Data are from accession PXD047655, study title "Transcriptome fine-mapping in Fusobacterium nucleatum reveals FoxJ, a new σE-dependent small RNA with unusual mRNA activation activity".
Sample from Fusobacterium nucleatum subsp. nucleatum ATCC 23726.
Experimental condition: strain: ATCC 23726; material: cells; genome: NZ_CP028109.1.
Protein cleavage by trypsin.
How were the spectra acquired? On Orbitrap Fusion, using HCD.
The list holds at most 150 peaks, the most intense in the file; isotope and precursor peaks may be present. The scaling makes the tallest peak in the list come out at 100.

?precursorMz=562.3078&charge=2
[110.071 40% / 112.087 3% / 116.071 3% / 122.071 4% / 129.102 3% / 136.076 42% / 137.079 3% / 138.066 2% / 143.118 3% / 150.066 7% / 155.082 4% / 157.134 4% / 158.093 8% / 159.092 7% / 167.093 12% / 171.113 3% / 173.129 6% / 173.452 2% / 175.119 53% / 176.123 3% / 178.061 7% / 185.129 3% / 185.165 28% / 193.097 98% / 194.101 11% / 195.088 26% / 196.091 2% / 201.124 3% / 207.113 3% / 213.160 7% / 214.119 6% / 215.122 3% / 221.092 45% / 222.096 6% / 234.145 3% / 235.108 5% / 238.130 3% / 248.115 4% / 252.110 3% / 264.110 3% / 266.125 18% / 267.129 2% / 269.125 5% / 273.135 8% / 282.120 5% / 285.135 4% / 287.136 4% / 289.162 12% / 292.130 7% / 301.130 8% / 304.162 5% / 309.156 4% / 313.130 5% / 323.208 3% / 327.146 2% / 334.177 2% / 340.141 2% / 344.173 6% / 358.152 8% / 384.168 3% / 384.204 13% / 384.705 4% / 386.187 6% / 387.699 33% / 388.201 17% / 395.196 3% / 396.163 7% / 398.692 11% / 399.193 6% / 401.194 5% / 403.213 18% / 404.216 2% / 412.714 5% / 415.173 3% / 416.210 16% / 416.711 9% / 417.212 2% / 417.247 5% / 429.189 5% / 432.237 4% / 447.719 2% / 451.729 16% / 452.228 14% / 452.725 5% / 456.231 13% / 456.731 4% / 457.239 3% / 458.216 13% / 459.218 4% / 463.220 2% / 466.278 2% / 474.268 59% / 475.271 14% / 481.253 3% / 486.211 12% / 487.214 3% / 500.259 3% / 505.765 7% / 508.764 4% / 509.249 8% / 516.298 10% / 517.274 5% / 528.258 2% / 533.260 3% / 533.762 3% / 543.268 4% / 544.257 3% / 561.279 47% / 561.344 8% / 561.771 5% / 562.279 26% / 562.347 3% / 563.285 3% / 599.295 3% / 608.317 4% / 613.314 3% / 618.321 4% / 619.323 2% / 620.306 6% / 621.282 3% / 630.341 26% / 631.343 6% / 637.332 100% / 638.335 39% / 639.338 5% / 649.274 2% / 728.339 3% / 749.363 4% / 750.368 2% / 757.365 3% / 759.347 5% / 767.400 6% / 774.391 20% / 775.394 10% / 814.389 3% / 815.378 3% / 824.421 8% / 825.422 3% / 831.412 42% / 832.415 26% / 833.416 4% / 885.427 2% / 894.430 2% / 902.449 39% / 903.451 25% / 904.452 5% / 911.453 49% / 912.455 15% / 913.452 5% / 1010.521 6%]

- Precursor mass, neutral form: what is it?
  Neutral mass: 1122.601 Da; formula: (m/z − 1.00728) × 2.

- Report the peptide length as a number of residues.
  It has 10 residues.

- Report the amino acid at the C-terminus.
  The residue is arginine (R).

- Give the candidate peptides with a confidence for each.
  IVSGHNLPMR
Certainty: 99%
Could also be: nothing close

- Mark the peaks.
  175.119 y_1 | 403.213 y_3 | 516.298 y_4 | 630.341 y_5 | 767.400 y_6 | 384.204 y_6^2 | 824.421 y_7 | 412.714 y_7^2 | 911.453 y_8 | 456.231 y_8^2 | 1010.521 y_9 | 505.765 y_9^2 | 213.160 b_2 | 608.317 b_6 | 158.093 y_1-NH3 | 386.187 y_3-NH3 | 613.314 y_5-NH3 | 894.430 y_8-NH3 | 447.719 y_8-NH3^2 | 185.165 a_2 | 264.110 int(SGH-H2O) | 282.120 int(SGH) | 396.163 int(SGHN) | 110.071 imm. H | 112.087 imm. R-NH3 | 176.123 y_1+i | 384.705 y_6^2+i | 404.216 y_3+i | 456.731 y_8^2+i | 631.343 y_5+i | 825.422 y_7+i | 912.455 y_8+i | 913.452 y_8+2i
Looks chimeric with: GYAGHYGLER, 2+, precursor 561.77. Ions: 221.092 b_2 | 292.130 b_3 | 304.162 y_2 | 417.247 y_3 | 474.268 y_4 | 486.211 b_5 | 637.332 y_5 | 649.274 b_6 | 774.391 y_6 | 831.412 y_7 | 902.449 y_8